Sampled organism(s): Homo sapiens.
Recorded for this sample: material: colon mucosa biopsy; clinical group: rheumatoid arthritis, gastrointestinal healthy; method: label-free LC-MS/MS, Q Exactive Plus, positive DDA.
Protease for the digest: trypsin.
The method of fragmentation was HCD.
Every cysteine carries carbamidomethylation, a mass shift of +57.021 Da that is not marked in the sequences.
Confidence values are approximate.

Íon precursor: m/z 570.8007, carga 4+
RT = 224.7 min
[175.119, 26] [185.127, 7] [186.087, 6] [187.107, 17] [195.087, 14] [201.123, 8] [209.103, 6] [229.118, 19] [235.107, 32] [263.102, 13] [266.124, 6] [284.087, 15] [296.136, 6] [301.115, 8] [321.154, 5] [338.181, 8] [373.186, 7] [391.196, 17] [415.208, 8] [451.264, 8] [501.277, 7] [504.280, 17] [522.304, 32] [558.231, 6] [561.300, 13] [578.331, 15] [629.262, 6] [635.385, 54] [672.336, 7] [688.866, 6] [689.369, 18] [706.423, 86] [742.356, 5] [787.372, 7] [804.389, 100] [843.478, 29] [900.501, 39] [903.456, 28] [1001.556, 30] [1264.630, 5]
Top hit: KFDLGQDVIDFTGHALALYR via the M+1 peak 0.90
Molecular formula: C105H159N27O30
Matched intensity: 90%
Backbone bonds with an ion: 15 of 19
Order not shown by the fragments: K1-D3, I9-F11
Annotated peaks: y1 +R at 175.119 | y2 +Y at 338.181 | y3 +L at 451.264 | y4 +A at 522.304 | y5 +L at 635.385 | y6 +A at 706.423 | y7 +H at 843.478 | y8 +G at 900.501 | y9 +T at 1001.556 | y9^2+ at 501.277 | y12^2+ +IDF at 688.866 | b3 +KFD at 391.196 | b4 +L at 504.280 | b5 +G at 561.300 | b6 +Q at 689.369 | b7 +D at 804.389 | b8 +V at 903.456 | b14^2+ at 787.372 | y2-17 at 321.154 | b3-18 at 373.186 | b6-17 at 672.336 | internal-AL at 185.127 | internal-GQ at 186.087 | internal-GH at 195.087 | internal-DL-28 at 201.123 | internal-HA at 209.103 | internal-DL at 229.118 | internal-FD-28 at 235.107 | internal-FD at 263.102 | internal-GHA at 266.124 | internal-TGH at 296.136 | internal-GQD at 301.115